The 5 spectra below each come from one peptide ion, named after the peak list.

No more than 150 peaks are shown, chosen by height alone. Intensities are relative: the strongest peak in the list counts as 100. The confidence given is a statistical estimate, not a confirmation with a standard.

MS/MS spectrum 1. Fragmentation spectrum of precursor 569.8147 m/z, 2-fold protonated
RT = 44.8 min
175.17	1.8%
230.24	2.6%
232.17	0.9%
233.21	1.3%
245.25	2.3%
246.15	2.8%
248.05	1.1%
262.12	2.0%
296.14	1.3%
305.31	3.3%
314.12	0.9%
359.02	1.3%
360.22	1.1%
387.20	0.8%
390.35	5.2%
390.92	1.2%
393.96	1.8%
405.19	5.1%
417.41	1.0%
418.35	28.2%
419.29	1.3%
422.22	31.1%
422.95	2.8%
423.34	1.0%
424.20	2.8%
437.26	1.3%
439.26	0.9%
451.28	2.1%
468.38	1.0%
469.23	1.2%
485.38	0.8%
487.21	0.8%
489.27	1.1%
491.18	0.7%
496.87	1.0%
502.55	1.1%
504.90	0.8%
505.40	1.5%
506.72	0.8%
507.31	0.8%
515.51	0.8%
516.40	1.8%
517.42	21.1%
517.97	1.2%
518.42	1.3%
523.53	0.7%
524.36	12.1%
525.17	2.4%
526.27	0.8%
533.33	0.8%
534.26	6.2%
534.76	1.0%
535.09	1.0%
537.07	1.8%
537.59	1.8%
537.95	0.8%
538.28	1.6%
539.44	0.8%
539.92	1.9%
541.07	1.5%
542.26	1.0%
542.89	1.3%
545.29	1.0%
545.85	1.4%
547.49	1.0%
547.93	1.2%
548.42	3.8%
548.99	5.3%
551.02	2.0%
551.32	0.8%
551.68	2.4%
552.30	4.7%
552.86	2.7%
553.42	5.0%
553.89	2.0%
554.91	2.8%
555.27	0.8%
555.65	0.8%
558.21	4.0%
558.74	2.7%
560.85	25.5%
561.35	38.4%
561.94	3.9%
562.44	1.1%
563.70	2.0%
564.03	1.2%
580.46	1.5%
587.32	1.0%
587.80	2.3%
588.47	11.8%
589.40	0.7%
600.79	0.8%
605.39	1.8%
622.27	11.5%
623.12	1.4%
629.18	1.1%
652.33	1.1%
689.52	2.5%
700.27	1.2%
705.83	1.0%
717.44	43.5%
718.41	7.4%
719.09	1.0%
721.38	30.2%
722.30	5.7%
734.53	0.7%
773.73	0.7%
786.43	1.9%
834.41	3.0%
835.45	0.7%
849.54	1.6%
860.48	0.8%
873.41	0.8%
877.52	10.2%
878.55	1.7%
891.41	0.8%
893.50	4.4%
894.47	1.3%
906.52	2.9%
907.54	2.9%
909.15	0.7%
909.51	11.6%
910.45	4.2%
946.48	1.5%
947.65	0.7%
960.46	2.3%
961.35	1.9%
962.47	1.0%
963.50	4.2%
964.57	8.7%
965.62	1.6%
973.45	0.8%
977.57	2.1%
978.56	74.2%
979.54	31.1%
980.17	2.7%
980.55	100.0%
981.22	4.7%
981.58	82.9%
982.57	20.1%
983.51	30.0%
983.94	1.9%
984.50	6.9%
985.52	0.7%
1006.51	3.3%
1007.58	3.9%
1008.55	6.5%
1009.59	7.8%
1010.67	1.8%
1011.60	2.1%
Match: [TMTpro]-LVAEC[Carbamidomethyl]SR (0.99)
PTMs: a TMTpro tag on the N-terminus and carbamidomethylation on C5
Observed mass: 1137.615 Da
Peak identities:
245.25: y2-NH3
390.35: a1
405.19: y3-NH3
418.35: b1
419.29: b1 13C
422.22: y3
517.42: b2
534.26: y4-NH3
560.85: prec-H2O++
588.47: b3
589.40: b3 13C
622.27: y5
623.12: y5 13C
689.52: a4
717.44: b4
718.41: b4 13C
721.38: y6
722.30: y6 13C
877.52: b5
878.55: b5 13C
964.57: b6
965.62: b6 13C

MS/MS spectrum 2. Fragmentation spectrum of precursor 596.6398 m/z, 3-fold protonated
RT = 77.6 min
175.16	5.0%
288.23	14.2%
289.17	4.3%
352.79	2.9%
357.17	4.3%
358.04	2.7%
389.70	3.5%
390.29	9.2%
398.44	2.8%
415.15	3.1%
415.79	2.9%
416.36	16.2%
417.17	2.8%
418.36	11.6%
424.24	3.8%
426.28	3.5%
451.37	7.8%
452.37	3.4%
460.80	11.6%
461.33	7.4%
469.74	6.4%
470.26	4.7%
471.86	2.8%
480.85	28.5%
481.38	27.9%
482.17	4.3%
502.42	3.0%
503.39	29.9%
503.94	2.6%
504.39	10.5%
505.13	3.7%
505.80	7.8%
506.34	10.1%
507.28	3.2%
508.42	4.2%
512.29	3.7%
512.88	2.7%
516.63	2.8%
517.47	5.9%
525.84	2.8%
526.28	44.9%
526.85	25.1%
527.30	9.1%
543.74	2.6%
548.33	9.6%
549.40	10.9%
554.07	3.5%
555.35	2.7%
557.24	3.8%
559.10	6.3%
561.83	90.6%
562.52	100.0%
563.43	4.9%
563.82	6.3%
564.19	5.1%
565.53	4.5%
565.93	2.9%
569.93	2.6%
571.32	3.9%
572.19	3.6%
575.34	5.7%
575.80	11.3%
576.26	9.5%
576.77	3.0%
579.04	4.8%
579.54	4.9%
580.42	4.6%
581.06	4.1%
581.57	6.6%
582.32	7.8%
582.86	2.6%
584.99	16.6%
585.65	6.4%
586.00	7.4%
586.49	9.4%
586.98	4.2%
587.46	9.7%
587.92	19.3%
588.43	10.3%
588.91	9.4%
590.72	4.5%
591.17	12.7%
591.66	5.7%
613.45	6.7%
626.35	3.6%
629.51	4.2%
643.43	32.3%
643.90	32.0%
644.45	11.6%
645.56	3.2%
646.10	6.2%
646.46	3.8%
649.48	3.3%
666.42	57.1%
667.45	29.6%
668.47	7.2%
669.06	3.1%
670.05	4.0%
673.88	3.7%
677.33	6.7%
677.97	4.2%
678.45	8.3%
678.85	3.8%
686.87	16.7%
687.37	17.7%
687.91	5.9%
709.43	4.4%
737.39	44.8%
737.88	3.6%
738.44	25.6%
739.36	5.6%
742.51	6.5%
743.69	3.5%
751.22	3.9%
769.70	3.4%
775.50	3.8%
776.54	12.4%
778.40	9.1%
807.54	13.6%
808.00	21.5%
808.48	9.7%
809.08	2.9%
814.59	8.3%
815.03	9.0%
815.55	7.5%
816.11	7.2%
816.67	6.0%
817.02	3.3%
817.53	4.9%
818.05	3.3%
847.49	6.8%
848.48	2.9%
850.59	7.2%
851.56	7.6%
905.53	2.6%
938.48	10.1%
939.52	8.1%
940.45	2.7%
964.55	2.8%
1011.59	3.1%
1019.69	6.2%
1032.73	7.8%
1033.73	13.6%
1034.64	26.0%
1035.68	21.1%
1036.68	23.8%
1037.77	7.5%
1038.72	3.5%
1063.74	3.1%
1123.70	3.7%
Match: [TMTpro]-GEWTC[Carbamidomethyl]IAYSQLR (0.90)
PTMs: a TMTpro tag on the N-terminus and carbamidomethylation on C5
Observed mass: 1786.898 Da
Peak identities:
175.16: y1
288.23: y2
416.36: y3
417.17: y3 13C
503.39: y4
526.28: b6++
561.83: b7++
643.43: b8++
666.42: y5
667.45: y5 13C
677.33: b3
686.87: b9++
737.39: y6
778.40: b4
807.54: b11++
850.59: y7
938.48: b5

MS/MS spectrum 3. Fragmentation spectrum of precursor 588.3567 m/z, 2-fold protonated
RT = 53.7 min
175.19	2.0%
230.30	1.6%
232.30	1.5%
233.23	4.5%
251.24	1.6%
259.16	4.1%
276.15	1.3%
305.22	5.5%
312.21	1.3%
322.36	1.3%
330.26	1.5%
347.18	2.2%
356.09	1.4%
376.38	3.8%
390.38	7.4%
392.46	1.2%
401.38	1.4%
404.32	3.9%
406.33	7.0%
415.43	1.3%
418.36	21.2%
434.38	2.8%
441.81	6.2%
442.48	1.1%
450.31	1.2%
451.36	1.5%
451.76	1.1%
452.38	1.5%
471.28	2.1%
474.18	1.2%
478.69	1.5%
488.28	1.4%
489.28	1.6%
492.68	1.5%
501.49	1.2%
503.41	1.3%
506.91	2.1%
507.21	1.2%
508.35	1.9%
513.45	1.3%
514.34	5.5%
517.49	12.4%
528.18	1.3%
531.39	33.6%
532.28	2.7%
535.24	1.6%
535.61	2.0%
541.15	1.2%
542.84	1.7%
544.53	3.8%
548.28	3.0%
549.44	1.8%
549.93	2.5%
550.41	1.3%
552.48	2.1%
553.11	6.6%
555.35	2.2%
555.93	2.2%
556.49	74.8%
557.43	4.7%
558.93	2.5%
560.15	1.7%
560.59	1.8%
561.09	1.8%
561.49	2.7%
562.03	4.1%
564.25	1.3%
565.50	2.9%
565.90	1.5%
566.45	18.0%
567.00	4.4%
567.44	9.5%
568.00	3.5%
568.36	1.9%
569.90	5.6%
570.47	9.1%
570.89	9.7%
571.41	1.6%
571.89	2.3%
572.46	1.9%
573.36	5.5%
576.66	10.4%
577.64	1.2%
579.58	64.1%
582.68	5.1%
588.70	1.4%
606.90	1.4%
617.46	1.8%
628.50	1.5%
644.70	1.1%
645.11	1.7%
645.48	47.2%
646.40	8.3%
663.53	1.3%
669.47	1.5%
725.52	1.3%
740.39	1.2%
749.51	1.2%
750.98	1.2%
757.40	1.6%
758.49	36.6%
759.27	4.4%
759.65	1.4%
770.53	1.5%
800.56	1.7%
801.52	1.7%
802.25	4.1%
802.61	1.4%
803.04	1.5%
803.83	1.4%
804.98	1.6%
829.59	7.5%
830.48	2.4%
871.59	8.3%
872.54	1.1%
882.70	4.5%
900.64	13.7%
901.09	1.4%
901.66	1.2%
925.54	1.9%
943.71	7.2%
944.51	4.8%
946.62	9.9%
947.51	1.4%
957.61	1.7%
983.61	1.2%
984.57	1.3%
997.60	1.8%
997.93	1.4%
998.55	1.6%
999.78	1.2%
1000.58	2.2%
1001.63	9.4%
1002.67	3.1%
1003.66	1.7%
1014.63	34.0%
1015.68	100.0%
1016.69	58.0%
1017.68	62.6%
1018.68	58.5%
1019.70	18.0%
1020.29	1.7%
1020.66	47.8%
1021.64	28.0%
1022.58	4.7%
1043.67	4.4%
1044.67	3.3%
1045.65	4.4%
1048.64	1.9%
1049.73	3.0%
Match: [TMTpro]-LLNPSATR (0.98)
PTMs: a TMTpro tag on the N-terminus
Observed mass: 1174.699 Da
Peak identities:
259.16: y2-NH3
347.18: y3
390.38: a1
418.36: b1
434.38: y4
514.34: y5-NH3
531.39: y5
532.28: y5 13C
579.58: prec-H2O++
645.48: b3 or y6
758.49: y7
829.59: b5
830.48: b5 13C
882.70: b6-H2O
900.64: b6
1001.63: b7
1002.67: b7 13C

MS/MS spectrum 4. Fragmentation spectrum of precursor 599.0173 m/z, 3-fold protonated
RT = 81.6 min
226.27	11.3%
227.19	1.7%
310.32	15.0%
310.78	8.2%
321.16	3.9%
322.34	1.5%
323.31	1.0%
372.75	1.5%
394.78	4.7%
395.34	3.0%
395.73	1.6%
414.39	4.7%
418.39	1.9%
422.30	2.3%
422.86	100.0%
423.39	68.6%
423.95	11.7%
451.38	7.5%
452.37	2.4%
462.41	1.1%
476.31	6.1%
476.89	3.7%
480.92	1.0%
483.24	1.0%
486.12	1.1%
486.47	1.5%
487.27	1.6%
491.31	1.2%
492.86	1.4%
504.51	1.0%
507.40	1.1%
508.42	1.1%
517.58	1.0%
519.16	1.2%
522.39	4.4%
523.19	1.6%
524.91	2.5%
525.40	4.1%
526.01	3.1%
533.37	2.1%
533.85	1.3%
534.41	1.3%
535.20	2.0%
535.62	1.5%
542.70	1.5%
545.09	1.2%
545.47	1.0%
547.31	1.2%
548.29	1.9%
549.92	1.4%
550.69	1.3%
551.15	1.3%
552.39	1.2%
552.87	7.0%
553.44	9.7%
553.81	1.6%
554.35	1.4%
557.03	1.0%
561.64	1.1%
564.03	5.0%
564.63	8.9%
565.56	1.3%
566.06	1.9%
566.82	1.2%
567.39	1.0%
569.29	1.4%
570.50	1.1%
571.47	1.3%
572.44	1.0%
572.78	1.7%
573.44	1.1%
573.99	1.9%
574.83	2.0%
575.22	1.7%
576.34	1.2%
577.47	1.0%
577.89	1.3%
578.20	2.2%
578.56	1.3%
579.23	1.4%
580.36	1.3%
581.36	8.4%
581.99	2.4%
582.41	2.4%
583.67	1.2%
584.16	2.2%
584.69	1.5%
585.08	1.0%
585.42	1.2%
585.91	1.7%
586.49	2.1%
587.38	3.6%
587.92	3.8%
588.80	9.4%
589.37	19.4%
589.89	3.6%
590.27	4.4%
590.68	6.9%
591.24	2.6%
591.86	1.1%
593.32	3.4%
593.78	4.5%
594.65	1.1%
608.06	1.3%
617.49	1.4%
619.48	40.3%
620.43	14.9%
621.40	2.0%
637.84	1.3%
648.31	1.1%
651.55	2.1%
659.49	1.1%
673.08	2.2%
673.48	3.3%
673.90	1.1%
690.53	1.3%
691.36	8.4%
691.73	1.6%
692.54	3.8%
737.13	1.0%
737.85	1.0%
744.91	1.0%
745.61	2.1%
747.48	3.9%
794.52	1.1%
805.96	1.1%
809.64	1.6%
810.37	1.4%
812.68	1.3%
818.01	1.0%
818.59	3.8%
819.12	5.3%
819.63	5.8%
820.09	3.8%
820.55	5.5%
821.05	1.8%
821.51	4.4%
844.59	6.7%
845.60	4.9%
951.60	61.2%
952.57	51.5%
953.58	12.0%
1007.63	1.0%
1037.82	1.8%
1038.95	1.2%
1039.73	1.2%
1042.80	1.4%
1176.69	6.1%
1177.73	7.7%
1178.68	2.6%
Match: [TMTpro]-ISWPYPQPAK[TMTpro] (0.99)
PTMs: a TMTpro tag on the N-terminus and a TMTpro tag on K10
Observed mass: 1794.030 Da
Peak identities:
226.27: y1++
310.32: y3++
422.86: y5++
451.38: y1
452.37: y1 13C
476.31: b5++
522.39: y2
524.91: b6++
552.87: y7++
588.80: b7++
619.48: y3
620.43: y3 13C
673.08: b9++
691.36: b3
747.48: y4
844.59: y5
951.60: b5
1176.69: b7

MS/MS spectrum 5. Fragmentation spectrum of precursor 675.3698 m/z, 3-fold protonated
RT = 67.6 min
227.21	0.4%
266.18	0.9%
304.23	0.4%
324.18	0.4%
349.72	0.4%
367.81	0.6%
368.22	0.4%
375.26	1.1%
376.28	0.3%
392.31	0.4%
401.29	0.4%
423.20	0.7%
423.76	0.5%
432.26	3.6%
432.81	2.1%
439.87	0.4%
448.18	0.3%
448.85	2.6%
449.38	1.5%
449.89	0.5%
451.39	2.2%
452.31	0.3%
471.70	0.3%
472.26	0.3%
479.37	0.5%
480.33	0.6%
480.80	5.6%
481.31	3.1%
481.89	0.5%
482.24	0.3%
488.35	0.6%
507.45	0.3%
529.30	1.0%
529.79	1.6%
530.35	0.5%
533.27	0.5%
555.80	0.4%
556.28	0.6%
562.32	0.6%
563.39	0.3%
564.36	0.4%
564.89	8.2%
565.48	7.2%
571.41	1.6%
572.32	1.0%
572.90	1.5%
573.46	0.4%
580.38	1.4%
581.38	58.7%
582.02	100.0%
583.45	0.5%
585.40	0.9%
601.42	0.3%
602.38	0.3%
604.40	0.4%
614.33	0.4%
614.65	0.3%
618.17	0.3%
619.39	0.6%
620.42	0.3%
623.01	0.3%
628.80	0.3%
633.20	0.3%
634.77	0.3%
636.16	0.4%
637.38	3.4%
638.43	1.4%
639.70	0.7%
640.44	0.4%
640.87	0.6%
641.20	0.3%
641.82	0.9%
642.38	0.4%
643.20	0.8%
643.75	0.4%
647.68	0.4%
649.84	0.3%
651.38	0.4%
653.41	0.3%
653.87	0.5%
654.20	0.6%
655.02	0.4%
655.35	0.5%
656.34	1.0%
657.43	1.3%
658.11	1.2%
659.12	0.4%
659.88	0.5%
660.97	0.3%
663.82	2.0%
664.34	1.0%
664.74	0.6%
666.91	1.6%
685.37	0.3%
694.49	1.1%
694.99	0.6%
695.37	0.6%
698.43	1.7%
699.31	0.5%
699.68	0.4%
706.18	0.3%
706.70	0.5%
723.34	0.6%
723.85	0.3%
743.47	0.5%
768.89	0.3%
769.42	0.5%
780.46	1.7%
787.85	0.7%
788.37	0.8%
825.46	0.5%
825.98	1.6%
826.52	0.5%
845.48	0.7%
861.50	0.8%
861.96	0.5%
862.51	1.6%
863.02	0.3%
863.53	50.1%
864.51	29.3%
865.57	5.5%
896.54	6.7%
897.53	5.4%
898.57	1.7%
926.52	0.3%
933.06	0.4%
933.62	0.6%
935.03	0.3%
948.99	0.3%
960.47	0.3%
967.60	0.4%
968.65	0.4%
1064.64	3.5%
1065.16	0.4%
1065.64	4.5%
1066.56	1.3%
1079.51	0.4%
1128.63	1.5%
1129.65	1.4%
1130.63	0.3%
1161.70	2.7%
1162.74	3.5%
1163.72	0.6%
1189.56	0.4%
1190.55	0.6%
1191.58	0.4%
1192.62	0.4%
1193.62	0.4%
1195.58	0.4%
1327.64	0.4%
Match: [TMTpro]-SSTGPEPPAPTPLLAER (0.90)
PTMs: a TMTpro tag on the N-terminus
Observed mass: 2023.088 Da
Peak identities:
432.26: b6++
448.85: y8++
451.39: a2
480.80: b7++
564.89: b9++
581.38: y11++
637.38: b4
638.43: b4 13C
863.53: b6
864.51: b6 13C
896.54: y8
1064.64: y10
1161.70: y11

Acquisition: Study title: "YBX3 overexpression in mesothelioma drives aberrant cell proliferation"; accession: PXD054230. The material is from Homo sapiens. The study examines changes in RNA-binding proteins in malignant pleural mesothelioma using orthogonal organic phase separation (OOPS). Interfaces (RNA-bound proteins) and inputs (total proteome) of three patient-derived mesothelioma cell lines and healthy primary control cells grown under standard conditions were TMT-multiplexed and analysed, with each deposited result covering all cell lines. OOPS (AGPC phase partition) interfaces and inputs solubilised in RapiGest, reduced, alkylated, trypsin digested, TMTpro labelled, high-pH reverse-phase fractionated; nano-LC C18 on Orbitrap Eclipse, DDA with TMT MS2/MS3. Sample details: material: cultured cells; extract: OOPS interface (RNA-bound proteins); mixed conditions: mesothelioma patient-derived cell lines 7T, 8T, 13T and healthy primary control cells. The protease used was trypsin. Fragmentation = CID. Fragment m/z values are accurate only to about 0.5.